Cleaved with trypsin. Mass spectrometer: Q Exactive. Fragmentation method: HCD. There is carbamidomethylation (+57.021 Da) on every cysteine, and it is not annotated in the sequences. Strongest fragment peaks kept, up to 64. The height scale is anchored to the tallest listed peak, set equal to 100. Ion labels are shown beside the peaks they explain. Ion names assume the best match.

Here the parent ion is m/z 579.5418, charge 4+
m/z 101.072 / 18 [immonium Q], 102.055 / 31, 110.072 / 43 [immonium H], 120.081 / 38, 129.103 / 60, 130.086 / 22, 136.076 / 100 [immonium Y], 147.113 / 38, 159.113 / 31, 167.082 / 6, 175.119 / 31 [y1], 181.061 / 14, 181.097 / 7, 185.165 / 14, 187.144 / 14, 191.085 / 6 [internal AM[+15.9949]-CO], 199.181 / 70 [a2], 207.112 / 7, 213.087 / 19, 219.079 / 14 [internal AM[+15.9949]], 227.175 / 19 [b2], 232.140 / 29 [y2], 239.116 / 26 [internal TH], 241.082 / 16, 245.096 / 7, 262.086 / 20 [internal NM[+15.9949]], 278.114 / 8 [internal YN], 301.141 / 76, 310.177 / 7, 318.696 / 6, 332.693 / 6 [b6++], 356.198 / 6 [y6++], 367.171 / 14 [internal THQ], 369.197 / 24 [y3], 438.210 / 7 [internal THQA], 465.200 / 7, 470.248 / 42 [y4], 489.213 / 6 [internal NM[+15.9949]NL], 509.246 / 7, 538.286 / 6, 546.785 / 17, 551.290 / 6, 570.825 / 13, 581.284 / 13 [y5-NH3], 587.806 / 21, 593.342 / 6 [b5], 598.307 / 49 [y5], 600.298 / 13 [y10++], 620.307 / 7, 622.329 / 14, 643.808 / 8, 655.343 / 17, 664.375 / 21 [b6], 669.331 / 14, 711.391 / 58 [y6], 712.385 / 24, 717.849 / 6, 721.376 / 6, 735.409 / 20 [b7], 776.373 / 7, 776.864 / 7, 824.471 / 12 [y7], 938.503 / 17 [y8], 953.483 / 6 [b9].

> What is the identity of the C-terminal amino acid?
Arginine, R.

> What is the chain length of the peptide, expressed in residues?
Its length is 20 residues.

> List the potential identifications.
IITHQAAM[+15.9949]AYNM[+15.9949]NLLQTHGR
Confidence in the match: secure

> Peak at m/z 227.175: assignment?
That peak, m/z 227.175, is b2: the first 2 residues (II), charge 1+.

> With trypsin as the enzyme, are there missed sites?
It has none.